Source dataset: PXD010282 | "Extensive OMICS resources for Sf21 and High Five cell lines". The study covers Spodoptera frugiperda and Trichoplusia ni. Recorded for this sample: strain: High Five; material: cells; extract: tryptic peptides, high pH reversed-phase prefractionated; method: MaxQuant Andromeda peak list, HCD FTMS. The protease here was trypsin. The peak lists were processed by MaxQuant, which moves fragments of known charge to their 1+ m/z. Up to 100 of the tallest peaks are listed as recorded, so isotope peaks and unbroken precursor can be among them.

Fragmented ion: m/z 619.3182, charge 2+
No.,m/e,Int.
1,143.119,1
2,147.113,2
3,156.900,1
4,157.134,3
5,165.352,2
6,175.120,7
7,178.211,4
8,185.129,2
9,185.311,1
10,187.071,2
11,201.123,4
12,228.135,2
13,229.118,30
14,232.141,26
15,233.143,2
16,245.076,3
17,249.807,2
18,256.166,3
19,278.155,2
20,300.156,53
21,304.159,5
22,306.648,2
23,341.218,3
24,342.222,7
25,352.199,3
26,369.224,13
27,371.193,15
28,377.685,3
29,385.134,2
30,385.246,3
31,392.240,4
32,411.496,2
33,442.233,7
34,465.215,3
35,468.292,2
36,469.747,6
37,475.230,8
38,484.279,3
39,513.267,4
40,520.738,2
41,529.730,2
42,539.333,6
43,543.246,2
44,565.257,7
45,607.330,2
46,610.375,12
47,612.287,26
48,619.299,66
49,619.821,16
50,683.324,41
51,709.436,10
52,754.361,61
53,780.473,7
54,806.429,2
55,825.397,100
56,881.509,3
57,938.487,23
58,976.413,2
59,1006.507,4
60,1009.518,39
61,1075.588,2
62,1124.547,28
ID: IDALAAAHQDGR
Estimated confidence: almost certain, 99%
PTMs: none
Calculated monoisotopic mass: 1236.6211 Da
Precursor mass error: +0.6 ppm
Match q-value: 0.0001
Protein match: Phosphoacetylglucosamine mutase (LOC113495499, A0A7E5VP73)
Position in protein: 487-498
Protein's organism: Trichoplusia ni
Measured neutral mass: 1236.622 Da
Residues whose order the peaks leave open: Q9-D10
Labelled peaks: 157.134 AL-CO internal, 175.120 y1, 185.129 AL internal, 187.071 DA internal, 201.123 a2, 229.118 b2, 232.141 y2, 233.143 y2 13C, 256.166 ALA internal, 300.156 b3, 371.193 DALA internal, 377.685 y7++, 469.747 y9++, 475.230 y4, 484.279 b5, 612.287 y5, 683.324 y6, 754.361 y7, 825.397 y8, 938.487 y9, 1006.507 b10, 1009.518 y10, 1124.547 y11